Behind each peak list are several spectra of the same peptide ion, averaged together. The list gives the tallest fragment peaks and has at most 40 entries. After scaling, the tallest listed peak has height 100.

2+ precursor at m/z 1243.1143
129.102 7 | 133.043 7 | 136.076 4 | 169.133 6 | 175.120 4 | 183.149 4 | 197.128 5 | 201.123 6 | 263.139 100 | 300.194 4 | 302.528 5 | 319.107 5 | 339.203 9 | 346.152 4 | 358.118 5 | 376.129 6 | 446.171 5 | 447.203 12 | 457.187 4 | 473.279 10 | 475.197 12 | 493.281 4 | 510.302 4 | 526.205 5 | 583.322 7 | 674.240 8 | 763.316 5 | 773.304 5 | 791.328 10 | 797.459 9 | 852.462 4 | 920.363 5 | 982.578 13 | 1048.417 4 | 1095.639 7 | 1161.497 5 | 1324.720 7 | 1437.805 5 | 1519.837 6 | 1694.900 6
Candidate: TGC[+57.0215]GVC[+57.0215]GVEQLNDIGKPVQPLPF [confident]
Modified residues: carbamidomethylation on C3 and carbamidomethylation on C6
Formula: C108H173N29O34S2
Protein match: Sulfur carrier protein FdhD (fdhD, P32177)
Protein positions: 119-141
Interpreted peaks: 133.043 immonium C(cam), 169.133 int PV-CO, 197.128 int PV, 263.139 y2+, 319.107 b3+, 339.203 int QPL, 358.118 b4-H2O+, 376.129 b4+, 446.171 int C[+57.0215]GVE, 447.203 a5+, 457.187 b5-H2O+, 473.279 y4+, 475.197 b5+, 674.240 b7-H2O+, 763.316 a8+, 773.304 b8-H2O+, 791.328 b8+, 797.459 y7+, 920.363 b9+, 982.578 y9+, 1048.417 b10+, 1095.639 y10+, 1161.497 b11+, 1324.720 y12+, 1437.805 y13+, 1694.900 y15+

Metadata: The sample comes from Escherichia coli. Fragmentation was done with HCD.